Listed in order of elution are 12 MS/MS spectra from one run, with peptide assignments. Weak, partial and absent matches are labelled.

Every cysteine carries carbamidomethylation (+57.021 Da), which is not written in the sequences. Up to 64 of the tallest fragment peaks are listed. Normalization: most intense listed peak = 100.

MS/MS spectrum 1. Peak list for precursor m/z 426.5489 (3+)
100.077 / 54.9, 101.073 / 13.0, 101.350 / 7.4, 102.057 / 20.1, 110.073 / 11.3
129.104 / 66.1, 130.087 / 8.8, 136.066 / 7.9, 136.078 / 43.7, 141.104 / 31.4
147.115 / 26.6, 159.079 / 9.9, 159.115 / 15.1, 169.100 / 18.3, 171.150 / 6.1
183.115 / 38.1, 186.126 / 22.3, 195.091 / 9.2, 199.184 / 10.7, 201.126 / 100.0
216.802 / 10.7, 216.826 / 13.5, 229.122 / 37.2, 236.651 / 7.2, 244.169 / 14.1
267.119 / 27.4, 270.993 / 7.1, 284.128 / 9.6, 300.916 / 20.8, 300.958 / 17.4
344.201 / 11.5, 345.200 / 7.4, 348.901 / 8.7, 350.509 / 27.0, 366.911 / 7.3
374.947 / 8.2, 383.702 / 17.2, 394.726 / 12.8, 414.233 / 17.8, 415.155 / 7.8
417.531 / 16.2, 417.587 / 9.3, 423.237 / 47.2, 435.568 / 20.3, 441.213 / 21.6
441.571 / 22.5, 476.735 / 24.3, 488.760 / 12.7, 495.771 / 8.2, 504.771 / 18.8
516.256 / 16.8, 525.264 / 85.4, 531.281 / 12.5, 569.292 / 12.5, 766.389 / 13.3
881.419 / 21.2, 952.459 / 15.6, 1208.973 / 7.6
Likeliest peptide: VEPAN[Deamidated]NREYGK (prob. 98%)
Modifications: deamidation on N5; Elemental formula: C54H84N16O20; Measured neutral mass: 1276.625 Da
Marked peaks: 201.13 is a2; 525.26 is y9 2+; 129.10 is y1-H2O; 136.08 is Imm-Y; 229.12 is b2; 350.51 is y9 3+; 147.12 is y1; 476.74 is y8 2+; 186.13 is y2-H2O; 441.21 is y7 2+; 881.42 is y7; 102.06 is Imm-E; 383.70 is y6 2+; 516.26 is y9-H2O 2+; 952.46 is y8; 766.39 is y6; 284.13 is internal-PAN[Deamidated]; 130.09 is y1-NH3

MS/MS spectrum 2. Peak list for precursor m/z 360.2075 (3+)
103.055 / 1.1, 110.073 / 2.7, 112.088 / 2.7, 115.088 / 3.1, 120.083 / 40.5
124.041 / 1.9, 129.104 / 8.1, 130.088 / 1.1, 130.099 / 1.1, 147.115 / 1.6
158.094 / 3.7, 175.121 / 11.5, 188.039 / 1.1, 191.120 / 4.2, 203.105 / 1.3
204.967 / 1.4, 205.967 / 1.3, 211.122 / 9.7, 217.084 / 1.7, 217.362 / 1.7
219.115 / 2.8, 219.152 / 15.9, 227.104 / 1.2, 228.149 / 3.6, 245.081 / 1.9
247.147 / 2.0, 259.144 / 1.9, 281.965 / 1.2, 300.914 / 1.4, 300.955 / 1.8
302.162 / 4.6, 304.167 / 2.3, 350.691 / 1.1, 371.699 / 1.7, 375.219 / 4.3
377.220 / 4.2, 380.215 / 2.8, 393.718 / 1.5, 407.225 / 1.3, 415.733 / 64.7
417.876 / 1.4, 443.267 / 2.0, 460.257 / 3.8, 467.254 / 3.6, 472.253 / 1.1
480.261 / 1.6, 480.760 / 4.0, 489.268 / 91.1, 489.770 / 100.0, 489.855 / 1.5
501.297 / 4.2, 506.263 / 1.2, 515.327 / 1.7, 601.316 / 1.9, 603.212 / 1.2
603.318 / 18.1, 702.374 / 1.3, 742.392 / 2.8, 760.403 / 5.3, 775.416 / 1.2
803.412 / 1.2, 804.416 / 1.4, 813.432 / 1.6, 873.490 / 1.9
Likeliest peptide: VFARPETTR with an M+2 precursor (prob. 99%)
Modifications: none; Elemental formula: C47H77N15O14; Measured neutral mass: 1077.601 Da (M+2 peak)
Marked peaks: 489.77 is y8 2+ isotope; 489.27 is y8 2+; 415.73 is y7 2+; 120.08 is Imm-F; 603.32 is y5; 219.15 is a2; 175.12 is y1; 302.16 is y5 2+; 375.22 is internal-FAR; 377.22 is y3; 191.12 is internal-FA-CO; 480.76 is y8-NH3 2+; 158.09 is y1-NH3; 228.15 is internal-AR; 380.22 is y6 2+; 742.39 is y6-NH3; 219.12 is internal-FA; 112.09 is Imm-R-NH3; 247.15 is b2; 259.14 is y2-NH3; 371.70 is y6-NH3 2+; 480.26 is y8-H2O 2+; 813.43 is y7-NH3; 203.11 is internal-TT; 227.10 is internal-PE; 506.26 is y4

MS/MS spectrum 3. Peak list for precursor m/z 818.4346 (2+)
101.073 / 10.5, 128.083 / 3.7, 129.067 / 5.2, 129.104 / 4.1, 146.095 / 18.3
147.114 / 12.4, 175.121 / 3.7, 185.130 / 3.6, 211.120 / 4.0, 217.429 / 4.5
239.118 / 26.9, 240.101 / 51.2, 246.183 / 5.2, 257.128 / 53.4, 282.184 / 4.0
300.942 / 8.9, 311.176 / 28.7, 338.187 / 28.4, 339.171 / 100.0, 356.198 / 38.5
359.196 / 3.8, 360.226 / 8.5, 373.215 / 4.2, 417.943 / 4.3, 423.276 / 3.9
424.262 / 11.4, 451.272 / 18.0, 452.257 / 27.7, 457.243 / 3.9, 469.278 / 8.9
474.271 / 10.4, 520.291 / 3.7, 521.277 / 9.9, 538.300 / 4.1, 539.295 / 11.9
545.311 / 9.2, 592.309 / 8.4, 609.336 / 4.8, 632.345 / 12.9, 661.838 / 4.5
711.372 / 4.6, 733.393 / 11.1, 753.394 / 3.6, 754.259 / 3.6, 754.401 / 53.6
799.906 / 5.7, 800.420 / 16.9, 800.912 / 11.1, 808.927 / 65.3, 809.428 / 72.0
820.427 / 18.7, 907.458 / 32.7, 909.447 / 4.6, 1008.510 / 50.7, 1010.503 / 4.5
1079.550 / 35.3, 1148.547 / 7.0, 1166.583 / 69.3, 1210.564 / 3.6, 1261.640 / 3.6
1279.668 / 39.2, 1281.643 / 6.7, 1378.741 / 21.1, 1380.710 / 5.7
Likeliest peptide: QQVLSATSSTSANNVK with an M+1 precursor (prob. 99%)
Modifications: none; Elemental formula: C66H115N21O27; Measured neutral mass: 1634.855 Da (M+1 peak)
Marked peaks: 339.17 is b3-NH3; 809.43 is parent-NH3 2+; 1166.58 is y12; 808.93 is parent-H2O 2+; 257.13 is b2; 240.10 is b2-NH3; 1008.51 is y10; 1279.67 is y13; 356.20 is b3; 1079.55 is y11; 907.46 is y9; 338.19 is b3-H2O; 452.26 is b4-NH3; 239.12 is b2-H2O; 1378.74 is y14; 820.43 is y8; 451.27 is b4-H2O; 632.35 is y6; 147.11 is y1; 539.30 is b5-NH3; 733.39 is y7; 101.07 is a1; 474.27 is y4; 545.31 is y5; 469.28 is b4; 360.23 is y3; 246.18 is y2; 609.34 is b6-H2O; 711.37 is b7-NH3; 373.22 is internal-LSAT; 129.10 is y1-H2O; 538.30 is b5-H2O; 457.24 is y4-NH3; 1261.64 is y13-H2O

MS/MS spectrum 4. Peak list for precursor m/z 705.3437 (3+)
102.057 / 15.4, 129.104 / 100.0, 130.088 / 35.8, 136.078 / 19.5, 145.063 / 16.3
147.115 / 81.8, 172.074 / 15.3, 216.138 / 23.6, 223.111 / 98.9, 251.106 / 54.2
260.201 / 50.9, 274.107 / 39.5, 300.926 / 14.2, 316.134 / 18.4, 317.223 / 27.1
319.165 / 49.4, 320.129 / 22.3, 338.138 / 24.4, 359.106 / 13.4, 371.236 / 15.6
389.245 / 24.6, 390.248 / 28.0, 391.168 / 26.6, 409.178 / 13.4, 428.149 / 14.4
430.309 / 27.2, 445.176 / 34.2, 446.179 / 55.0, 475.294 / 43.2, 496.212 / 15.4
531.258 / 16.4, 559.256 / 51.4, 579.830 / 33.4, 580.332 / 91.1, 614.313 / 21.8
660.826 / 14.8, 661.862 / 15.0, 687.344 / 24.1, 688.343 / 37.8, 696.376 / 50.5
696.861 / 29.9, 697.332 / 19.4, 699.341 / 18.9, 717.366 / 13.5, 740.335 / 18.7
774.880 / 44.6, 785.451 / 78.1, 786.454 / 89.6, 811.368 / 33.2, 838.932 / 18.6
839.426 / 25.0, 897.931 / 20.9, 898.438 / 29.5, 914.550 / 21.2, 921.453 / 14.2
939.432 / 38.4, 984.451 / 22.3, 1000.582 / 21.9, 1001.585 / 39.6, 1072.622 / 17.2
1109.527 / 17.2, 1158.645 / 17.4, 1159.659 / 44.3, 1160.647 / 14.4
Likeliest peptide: SGEYKDIMSQSRPVTDGDK with an M+1 precursor (prob. 99%)
Modifications: none; Elemental formula: C87H141N25O34S; Measured neutral mass: 2113.009 Da (M+1 peak)
Marked peaks: 129.10 is y1-H2O; 147.12 is y1; 319.17 is y3; 774.88 is y14 2+; 274.11 is b3; 130.09 is y1-NH3; 898.44 is b16 2+ isotope; 839.43 is y15 2+ isotope; 897.93 is b16 2+; 136.08 is Imm-Y; 838.93 is y15 2+; 145.06 is b2; 102.06 is Imm-E; 660.83 is y12 2+; 717.37 is y13 2+

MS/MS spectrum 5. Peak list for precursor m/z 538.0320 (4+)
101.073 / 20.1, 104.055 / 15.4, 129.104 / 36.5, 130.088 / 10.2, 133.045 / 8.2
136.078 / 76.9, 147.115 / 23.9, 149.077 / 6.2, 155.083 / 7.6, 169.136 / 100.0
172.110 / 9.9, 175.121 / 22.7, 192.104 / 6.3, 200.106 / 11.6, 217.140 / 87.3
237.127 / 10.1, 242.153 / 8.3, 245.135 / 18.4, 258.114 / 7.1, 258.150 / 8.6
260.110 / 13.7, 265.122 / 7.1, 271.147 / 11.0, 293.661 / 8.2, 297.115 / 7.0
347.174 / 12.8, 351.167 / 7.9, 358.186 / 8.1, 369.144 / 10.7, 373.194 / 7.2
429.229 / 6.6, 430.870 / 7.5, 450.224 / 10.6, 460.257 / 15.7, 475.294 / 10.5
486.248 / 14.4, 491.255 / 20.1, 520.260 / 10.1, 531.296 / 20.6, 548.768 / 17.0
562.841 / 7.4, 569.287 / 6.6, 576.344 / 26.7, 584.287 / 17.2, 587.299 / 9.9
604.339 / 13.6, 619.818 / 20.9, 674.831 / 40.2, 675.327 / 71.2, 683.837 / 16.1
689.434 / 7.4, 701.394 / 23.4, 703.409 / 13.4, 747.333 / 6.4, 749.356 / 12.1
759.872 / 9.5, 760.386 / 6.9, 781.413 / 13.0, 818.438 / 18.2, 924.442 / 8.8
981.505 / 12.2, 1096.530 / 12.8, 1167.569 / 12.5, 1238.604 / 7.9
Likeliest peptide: RSNAGTCYNQRPIVALGDR with an M+1 precursor (prob. 99%)
Modifications: only the fixed ones; Elemental formula: C88H146N32O29S; Measured neutral mass: 2148.099 Da (M+1 peak)
Marked peaks: 136.08 is Imm-Y; 701.39 is y12 2+; 175.12 is y1; 531.30 is y5; 101.07 is Imm-Q; 460.26 is y4; 486.25 is b5; 781.41 is y13 2+; 347.17 is y3; 587.30 is b6; 759.87 is b13 2+; 242.15 is internal-ALG; 133.05 is Imm-C(cam); 358.19 is b3; 562.84 is y10 2+; 429.23 is b4; 569.29 is b6-H2O; 747.33 is b7

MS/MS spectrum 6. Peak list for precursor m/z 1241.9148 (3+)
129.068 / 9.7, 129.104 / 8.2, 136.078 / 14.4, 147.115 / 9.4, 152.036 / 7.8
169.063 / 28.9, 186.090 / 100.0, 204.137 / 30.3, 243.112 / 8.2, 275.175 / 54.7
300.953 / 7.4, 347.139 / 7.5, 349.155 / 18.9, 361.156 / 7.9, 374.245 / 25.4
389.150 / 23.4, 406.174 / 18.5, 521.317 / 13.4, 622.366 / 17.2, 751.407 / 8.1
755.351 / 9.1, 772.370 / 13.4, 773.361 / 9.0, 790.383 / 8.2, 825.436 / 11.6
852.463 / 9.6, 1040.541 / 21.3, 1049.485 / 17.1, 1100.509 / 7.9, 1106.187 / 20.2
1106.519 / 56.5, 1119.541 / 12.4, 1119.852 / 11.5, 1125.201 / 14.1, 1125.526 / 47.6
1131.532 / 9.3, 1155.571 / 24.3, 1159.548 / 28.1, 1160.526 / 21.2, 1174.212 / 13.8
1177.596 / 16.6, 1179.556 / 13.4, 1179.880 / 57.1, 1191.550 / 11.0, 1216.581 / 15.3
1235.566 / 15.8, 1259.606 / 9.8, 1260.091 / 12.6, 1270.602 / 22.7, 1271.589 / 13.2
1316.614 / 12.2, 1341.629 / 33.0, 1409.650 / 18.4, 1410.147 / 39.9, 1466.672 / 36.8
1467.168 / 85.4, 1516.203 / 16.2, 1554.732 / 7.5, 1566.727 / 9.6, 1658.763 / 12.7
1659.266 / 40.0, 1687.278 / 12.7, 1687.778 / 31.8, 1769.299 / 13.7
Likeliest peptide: GQYGPSTVN[Deamidated]GENSLGYREEENVADDSTTETFVAGK with an M+1 precursor (prob. 45%); else GQYGPSTVNGENSLGYREEENVADDSTTETFVAGK with an M+2 precursor (prob. 40%); else other (prob. 15%)
Deamidation and a 13C precursor both add about 1 Da.
Measured neutral mass: 3722.723 Da (M+1 peak)
Marked peaks under the best match: 186.09 is b2; 1467.17 is y27 2+; 1179.88 is y33 3+; 275.18 is y3; 1125.53 is y32 3+; 1659.27 is y31 2+; 1410.15 is y26 2+ isotope; 1341.63 is y13; 1687.78 is y32 2+; 204.14 is y2; 169.06 is b2-NH3; 1159.55 is y21 2+; 374.25 is y4; 1155.57 is y11; 389.15 is b4-NH3; 1270.60 is y12; 1040.54 is y10; 349.16 is b3; 406.17 is b4; 1409.65 is y26 2+; 622.37 is y6; 1049.49 is y19 2+; 1235.57 is parent-H2O 3+; 136.08 is Imm-Y; 1769.30 is y33 2+; 521.32 is y5; 772.37 is b8-H2O; 1316.61 is y24 2+; 1191.55 is b22 2+; 1259.61 is y23 2+; 129.07 is internal-AG; 852.46 is y8; 147.12 is y1; 773.36 is b8-NH3; 129.10 is y1-H2O; 790.38 is b8; 751.41 is y7; 1554.73 is y15

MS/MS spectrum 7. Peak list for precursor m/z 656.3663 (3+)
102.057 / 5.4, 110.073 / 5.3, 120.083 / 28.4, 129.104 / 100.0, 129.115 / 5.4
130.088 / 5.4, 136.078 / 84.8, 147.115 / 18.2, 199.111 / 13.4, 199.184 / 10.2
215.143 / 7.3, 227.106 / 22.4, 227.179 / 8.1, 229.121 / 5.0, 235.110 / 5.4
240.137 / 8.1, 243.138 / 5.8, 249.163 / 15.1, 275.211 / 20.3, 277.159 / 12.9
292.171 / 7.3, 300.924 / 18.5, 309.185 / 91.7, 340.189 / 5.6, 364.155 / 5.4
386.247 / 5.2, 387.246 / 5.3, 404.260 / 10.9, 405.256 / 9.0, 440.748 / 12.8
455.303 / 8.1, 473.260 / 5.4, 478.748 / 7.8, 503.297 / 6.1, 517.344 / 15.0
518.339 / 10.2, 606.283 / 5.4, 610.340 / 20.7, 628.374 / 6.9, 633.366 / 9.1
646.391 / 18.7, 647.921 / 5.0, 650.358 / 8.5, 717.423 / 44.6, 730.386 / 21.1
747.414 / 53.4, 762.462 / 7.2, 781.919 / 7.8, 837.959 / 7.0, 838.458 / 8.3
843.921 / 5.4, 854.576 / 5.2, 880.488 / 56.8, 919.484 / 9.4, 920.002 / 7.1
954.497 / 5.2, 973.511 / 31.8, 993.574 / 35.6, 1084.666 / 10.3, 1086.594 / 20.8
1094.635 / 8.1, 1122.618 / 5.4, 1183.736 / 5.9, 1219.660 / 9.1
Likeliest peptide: KYLLDNPELYAEIEKK with an M+1 precursor (prob. 99%)
Modifications: none; Elemental formula: C91H144N20O28; Measured neutral mass: 1966.077 Da (M+1 peak)
Marked peaks: 129.10 is y1-H2O; 136.08 is Imm-Y; 880.49 is y7; 747.41 is b6; 717.42 is y6; 993.57 is y8; 973.51 is b8; 227.11 is internal-PE; 730.39 is b6-NH3; 1086.59 is b9; 610.34 is y10 2+; 275.21 is y2; 646.39 is y5; 147.12 is y1; 249.16 is internal-YL-CO; 517.34 is y4; 199.11 is internal-PE-CO; 277.16 is internal-YL; 440.75 is y7 2+; 404.26 is y3; 518.34 is b4; 199.18 is internal-LL-CO; 633.37 is b5; 1219.66 is y10; 405.26 is b3; 650.36 is parent-NH3 3+; 838.46 is y14 2+ isotope; 227.18 is internal-LL; 781.92 is b13 2+; 478.75 is b8-NH3 2+; 215.14 is internal-EL-CO; 292.17 is b2; 837.96 is y14 2+; 628.37 is y5-H2O; 243.14 is internal-EL; 340.19 is internal-PEL; 1122.62 is y9; 364.16 is internal-YAE; 130.09 is y1-NH3; 235.11 is internal-YA; 102.06 is Imm-E; 387.25 is b3-H2O; 386.25 is y3-H2O; 229.12 is internal-LD

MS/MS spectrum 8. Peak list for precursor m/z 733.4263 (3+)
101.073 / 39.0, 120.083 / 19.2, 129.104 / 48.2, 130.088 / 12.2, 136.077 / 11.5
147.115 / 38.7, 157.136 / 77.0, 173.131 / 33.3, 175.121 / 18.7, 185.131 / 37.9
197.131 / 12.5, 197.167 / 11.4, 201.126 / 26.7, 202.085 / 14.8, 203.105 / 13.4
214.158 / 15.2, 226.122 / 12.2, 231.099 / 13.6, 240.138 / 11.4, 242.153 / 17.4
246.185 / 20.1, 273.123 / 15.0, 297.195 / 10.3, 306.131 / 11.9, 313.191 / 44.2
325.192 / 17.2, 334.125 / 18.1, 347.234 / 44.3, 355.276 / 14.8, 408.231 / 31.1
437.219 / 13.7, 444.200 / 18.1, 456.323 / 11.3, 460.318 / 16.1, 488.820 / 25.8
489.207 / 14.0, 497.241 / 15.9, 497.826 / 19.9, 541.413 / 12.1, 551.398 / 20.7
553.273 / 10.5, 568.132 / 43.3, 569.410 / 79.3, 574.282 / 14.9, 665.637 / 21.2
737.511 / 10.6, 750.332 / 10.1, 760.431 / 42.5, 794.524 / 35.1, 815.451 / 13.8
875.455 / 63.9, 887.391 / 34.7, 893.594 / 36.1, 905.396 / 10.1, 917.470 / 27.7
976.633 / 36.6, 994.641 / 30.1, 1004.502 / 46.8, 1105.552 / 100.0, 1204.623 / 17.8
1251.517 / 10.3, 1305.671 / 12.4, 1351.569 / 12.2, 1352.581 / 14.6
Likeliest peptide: KIITIPAGVTVTEN[Deamidated]GNEITVK (prob. 99%)
Modifications: deamidation on N14; Elemental formula: C97H168N24O33; Measured neutral mass: 2197.257 Da
Marked peaks: 1105.55 is y10; 569.41 is b5; 875.46 is y8; 129.10 is y1-H2O; 1004.50 is y9; 347.23 is y3; 760.43 is y7; 147.12 is y1; 976.63 is b10-H2O; 893.59 is b9; 794.52 is b8; 173.13 is internal-VT-CO; 994.64 is b10; 201.13 is internal-VT; 488.82 is b10-H2O 2+; 551.40 is b5-H2O; 246.19 is y2; 497.83 is b10 2+; 1204.62 is y11; 325.19 is internal-PAGV; 460.32 is y4; 355.28 is b3; 231.10 is internal-TE; 203.11 is internal-TE-CO; 1305.67 is y12; 130.09 is y1-NH3; 226.12 is internal-PAG; 541.41 is a5; 456.32 is b4

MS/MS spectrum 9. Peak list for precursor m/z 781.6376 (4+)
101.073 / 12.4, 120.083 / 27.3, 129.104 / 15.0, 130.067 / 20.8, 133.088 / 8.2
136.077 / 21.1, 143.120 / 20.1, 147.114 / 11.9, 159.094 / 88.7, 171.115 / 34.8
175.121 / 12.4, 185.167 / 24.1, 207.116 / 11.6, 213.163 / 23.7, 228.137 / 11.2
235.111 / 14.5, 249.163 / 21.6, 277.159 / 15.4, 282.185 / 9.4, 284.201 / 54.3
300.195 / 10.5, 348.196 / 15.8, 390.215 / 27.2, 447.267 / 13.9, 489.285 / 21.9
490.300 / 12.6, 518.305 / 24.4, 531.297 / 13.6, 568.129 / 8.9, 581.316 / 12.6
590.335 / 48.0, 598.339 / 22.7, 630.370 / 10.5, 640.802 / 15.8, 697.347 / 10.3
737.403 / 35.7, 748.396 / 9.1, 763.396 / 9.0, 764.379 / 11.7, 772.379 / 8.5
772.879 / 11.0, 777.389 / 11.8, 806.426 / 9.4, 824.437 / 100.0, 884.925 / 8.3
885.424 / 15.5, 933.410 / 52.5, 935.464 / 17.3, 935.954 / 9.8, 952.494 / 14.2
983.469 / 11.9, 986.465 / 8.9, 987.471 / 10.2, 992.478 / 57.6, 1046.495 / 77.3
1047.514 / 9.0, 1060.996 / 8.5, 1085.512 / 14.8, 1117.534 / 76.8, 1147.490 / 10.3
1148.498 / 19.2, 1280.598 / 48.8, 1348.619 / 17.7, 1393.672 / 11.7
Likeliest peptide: KANLGNPEPFFAHESETNWQSFTVTNR with an M+2 precursor (prob. 90%)
Modifications: none; Elemental formula: C139H201N39O44; Measured neutral mass: 3122.521 Da (M+2 peak)
Marked peaks: 824.44 is b8; 159.09 is Imm-W; 992.48 is b18 2+; 590.34 is y5; 737.40 is y6; 120.08 is Imm-F; 390.22 is y3; 598.34 is b6; 489.29 is y4; 935.46 is y8-NH3; 348.20 is b7 2+; 885.42 is b16 2+ isotope; 1085.51 is b19 2+; 952.49 is y8; 581.32 is b6-NH3; 101.07 is Imm-Q; 175.12 is y1; 983.47 is b18-H2O 2+; 806.43 is b8-H2O; 884.93 is b16 2+

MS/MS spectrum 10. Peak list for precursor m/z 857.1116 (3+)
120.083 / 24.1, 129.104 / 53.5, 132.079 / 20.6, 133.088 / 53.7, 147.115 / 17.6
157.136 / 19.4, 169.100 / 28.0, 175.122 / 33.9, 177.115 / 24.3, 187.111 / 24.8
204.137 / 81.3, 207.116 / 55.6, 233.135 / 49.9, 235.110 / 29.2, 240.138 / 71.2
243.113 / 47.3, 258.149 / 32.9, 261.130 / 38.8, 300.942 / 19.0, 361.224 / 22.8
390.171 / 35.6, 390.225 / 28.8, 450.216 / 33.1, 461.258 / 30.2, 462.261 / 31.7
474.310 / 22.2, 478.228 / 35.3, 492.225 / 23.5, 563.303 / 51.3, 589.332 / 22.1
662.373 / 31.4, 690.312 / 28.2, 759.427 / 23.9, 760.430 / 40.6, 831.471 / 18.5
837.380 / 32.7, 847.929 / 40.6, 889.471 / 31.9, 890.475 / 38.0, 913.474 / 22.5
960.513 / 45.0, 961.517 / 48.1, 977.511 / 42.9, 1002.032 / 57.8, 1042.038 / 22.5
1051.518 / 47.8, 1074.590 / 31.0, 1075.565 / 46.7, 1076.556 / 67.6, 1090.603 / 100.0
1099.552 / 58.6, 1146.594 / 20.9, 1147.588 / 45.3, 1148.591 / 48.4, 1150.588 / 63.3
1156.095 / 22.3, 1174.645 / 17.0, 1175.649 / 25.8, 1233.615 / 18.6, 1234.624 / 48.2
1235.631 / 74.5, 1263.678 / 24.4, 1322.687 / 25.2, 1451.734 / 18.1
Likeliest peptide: VSALDEGADDYITKPFGTSELLAR with an M+1 precursor (prob. 90%)
Modifications: none; Elemental formula: C113H178N28O40; Measured neutral mass: 2568.313 Da (M+1 peak)
Marked peaks: 1090.60 is y10; 240.14 is b3-H2O; 1099.55 is y20 2+; 1147.59 is y21-NH3 2+; 977.51 is y18 2+; 175.12 is y1; 258.15 is b3; 169.10 is b2-H2O; 187.11 is b2; 120.08 is Imm-F; 1042.04 is y19 2+; 1156.10 is y21 2+

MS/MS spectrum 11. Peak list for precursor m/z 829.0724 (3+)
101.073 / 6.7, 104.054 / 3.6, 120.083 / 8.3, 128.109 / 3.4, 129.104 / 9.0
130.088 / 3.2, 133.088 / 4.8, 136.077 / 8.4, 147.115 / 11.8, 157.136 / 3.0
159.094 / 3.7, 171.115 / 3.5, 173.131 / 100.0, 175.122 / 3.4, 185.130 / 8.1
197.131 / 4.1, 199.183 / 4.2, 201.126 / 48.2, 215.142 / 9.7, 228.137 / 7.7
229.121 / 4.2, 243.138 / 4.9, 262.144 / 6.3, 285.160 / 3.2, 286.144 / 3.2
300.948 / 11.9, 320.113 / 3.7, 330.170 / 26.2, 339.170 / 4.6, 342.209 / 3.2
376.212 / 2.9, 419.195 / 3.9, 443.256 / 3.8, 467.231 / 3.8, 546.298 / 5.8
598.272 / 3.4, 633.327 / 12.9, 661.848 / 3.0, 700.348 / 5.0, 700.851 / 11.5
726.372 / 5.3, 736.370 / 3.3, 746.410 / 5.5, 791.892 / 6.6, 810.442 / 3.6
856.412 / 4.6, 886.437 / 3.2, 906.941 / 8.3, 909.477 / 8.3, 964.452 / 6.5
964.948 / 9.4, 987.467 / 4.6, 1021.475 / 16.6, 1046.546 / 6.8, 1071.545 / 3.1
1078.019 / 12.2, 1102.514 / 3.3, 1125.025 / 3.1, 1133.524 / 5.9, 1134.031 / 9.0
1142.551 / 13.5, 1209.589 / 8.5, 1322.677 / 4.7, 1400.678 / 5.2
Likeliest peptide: TVELNDTEMEIYHYISGNIDK with an M+1 precursor (prob. 99%)
Modifications: none; Elemental formula: C108H166N26O39S; Measured neutral mass: 2484.195 Da (M+1 peak)
Marked peaks: 173.13 is a2; 201.13 is b2; 330.17 is b3; 1021.48 is y17 2+; 1142.55 is y19 2+; 633.33 is y6; 1078.02 is y18 2+; 147.12 is y1; 215.14 is internal-EL-CO; 964.95 is y16 2+ isotope; 129.10 is y1-H2O; 1134.03 is y19-NH3 2+; 136.08 is Imm-Y; 909.48 is y8; 906.94 is y15 2+; 228.14 is internal-LN; 1046.55 is y9; 791.89 is y13 2+; 964.45 is y16 2+; 262.14 is y2; 1133.52 is y19-H2O 2+; 546.30 is y5; 746.41 is y7; 726.37 is y12 2+; 243.14 is internal-EL; 1322.68 is y11; 856.41 is y14 2+; 229.12 is internal-VE; 443.26 is b4; 104.05 is Imm-M; 342.21 is internal-VEL; 130.09 is y1-NH3; 285.16 is internal-GNI; 661.85 is y11 2+

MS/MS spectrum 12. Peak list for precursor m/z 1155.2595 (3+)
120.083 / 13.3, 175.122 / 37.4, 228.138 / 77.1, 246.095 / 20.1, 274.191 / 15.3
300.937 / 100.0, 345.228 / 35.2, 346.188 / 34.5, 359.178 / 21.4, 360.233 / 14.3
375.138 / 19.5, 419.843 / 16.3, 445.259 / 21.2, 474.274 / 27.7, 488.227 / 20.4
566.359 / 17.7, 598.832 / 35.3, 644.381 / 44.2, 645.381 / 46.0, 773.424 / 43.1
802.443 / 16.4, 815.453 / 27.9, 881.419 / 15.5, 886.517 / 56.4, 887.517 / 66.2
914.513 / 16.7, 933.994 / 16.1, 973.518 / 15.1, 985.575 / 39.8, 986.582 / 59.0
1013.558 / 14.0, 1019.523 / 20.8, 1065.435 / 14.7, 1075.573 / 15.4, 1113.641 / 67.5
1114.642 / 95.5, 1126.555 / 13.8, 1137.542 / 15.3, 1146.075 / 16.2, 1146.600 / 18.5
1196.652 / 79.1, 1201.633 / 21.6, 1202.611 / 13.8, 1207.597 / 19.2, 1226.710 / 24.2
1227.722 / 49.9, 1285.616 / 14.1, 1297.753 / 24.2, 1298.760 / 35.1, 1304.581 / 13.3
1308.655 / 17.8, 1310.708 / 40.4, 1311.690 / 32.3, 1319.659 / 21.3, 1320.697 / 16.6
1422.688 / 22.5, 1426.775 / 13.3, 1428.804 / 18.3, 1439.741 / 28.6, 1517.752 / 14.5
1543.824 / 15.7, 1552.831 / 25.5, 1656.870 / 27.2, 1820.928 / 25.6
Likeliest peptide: GSASYNRVEELLSESSSIIENPNAVQELVNGR with an M+2 precursor (prob. 90%)
Modifications: none; Elemental formula: C145H237N43O55; Measured neutral mass: 3462.757 Da (M+2 peak)
Marked peaks: 1196.65 is y11; 1310.71 is y12; 175.12 is y1; 598.83 is y11 2+; 346.19 is y3; 1439.74 is y13; 815.45 is y7; 1552.83 is y14; 445.26 is y4; 1019.52 is y19-H2O 2+; 914.51 is y8; 1517.75 is b14-H2O

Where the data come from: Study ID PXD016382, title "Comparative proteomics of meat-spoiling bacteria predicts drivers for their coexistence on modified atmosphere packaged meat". Experimental condition: material: bacterial cells; medium: meat simulation medium; time: exponential growth phase. The peptides come from proteins digested with trypsin. Which instrument and fragmentation? Q Exactive HF-X and HCD.